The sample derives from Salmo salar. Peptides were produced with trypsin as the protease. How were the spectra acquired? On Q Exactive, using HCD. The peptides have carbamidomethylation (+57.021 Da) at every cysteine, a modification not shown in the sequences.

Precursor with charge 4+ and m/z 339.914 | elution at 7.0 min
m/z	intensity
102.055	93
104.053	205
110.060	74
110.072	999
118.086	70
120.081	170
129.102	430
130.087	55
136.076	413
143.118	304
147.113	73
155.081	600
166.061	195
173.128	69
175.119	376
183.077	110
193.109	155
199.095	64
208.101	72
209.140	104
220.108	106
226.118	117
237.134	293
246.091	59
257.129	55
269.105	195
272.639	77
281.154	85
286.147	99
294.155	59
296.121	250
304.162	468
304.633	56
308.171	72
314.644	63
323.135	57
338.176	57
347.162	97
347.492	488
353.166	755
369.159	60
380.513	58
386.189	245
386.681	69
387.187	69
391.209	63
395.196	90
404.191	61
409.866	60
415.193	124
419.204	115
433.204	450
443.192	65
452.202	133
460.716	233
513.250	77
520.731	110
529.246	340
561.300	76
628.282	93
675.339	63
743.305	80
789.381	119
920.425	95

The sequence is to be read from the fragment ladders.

A precursor at m/z 339.914 with charge 4+ means a neutral mass of 1355.627 Da.

y ladder (C-terminus first), start = water + proton (19.018):
y1 175.119: +156.101 = R
y2 304.162: +129.043 = E
y3 433.204: +129.042 = E
y4 561.300: +128.096 = K
y5 675.339: +114.039 = N
y6 789.381: +114.042 = N
y7 920.425: +131.044 = M
Mass difference, last y ion to MH+: 436.21 = a gap, left open

Reading, N- to C-terminus: {436.21}MNNKEER (unresolved stretches are given as masses).

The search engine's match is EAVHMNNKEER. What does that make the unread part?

436.21 = EAVH (calculated 436.207)
Calculated mass 1355.625 Da; observed 1355.627 Da.

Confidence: 0.99
Matched peaks:
* 110.07 = imm(H)
* 353.17 = y(8)+++
* 304.16 = y(2)
* 433.20 = y(3)
* 175.12 = y(1)
* 529.25 = y(8)++
* 237.13 = VH internal
* 386.19 = y(9)+++
* 460.72 = y(7)++
* 104.05 = imm(M)
* 269.11 = HM internal
* 452.20 = y(7)-NH3++
* 415.19 = y(3)-H2O
* 789.38 = y(6)
* 419.20 = b(4)-H2O
* 183.08 = b(2)-H2O
* 520.73 = y(8)-NH3++
* 209.14 = VH-CO internal
* 920.43 = y(7)
* 102.06 = a(1)
* 395.20 = y(6)++
* 281.15 = y(4)++
* 272.64 = y(4)-NH3++
* 561.30 = y(4)
* 208.10 = y(3)-H2O++
* 308.17 = AVH internal
* 387.19 = KEE internal
* 386.68 = y(6)-NH3++
* 675.34 = y(5)
* 409.87 = y(10)+++
* 246.09 = MN internal
* 338.18 = y(5)++